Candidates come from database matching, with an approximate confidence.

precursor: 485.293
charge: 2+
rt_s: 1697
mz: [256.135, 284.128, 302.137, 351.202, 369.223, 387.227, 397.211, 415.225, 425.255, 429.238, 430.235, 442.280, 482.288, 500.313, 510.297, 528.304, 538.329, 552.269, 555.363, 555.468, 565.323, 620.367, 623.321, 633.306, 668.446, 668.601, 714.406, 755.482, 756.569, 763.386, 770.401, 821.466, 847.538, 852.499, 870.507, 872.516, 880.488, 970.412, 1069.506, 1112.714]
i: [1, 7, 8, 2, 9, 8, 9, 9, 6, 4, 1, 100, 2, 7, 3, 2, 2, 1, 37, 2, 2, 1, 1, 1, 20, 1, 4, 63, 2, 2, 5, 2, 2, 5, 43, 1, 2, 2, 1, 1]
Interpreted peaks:
442.280	y4
555.363	y5
668.446	y6
755.482	y7
870.507	y8
302.137	b3
415.225	b4
528.304	b5
425.255	y4-NH3
852.499	y8-H2O
284.128	b3-H2O
397.211	b4-H2O
510.297	b5-H2O
387.227	a4
500.313	a5
429.238	internal DSLI
Best match: VDSLIPIGR
Certainty: 0.99
Modifications: none; Formula: C43H76N12O13; Calculated monoisotopic mass: 968.5655 Da; Cleavages seen: 5 of 8; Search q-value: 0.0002; From protein: ATP synthase subunit alpha (atp1, A0A222AK68); Taxon: Phytophthora nicotianae; Observed mass: 968.571 Da; Peptide ends: one end was not made by the enzyme; Order not shown by the fragments: P6-R9

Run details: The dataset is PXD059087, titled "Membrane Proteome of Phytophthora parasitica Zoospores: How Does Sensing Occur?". Sample organism: Phytophthora nicotianae. Recorded for this sample: material: zoospore flagella membrane fraction; time: zoospore stage; medium: V8 liquid medium, then 2% water agar for 7 days, zoospores released in water; extract: membrane-enriched (Mem-PER), SDS-PAGE gel band in-gel tryptic digest. Proteins were proteolysed with trypsin. Mass spectrometer used: timsTOF Pro.